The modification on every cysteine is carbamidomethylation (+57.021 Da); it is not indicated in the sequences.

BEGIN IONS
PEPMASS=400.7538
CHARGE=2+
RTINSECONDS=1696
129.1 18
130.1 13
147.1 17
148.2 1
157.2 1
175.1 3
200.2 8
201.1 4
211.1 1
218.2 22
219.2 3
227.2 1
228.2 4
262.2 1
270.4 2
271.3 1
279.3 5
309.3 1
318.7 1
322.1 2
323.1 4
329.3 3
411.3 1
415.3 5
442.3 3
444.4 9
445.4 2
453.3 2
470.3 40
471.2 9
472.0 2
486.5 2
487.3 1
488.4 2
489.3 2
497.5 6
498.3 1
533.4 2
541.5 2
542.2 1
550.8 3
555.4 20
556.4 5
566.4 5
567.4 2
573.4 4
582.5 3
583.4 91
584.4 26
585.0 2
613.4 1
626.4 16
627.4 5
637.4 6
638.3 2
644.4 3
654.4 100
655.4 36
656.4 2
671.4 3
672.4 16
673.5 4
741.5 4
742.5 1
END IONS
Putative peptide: RAEIIAK, 0.99
Theoretical neutral mass: 799.4916 Da
Matched intensity: 76%
Bonds covered: 6 of 6
Order taken from the database: none
Peak assignments: 129.1 (a1 or y1-H2O), 147.1 (y1), 218.2 (y2), 228.2 (b2), 329.3 (a3), 442.3 (a4), 444.4 (y4), 445.4 (y4 13C), 470.3 (b4), 471.2 (b4 13C), 555.4 (y5-H2O or a5), 566.4 (b5-NH3), 573.4 (y5), 583.4 (b5), 584.4 (b5 13C), 626.4 (y6-H2O or a6), 637.4 (b6-NH3), 638.3 (b6-NH3 13C), 644.4 (y6), 654.4 (b6), 655.4 (b6 13C)

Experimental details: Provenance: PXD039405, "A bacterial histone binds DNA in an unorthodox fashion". Recorded for this sample: organism: Bdellovibrio bacteriovorus; material: cells; extract: sucrose gradient top fraction (soluble cytosolic proteins); method: LTQ Orbitrap Velos, CID, 120 min stepped gradient. Protease used: trypsin. Fragmentation method: CID. Low-resolution MS/MS; allow 0.5 m/z on fragment masses.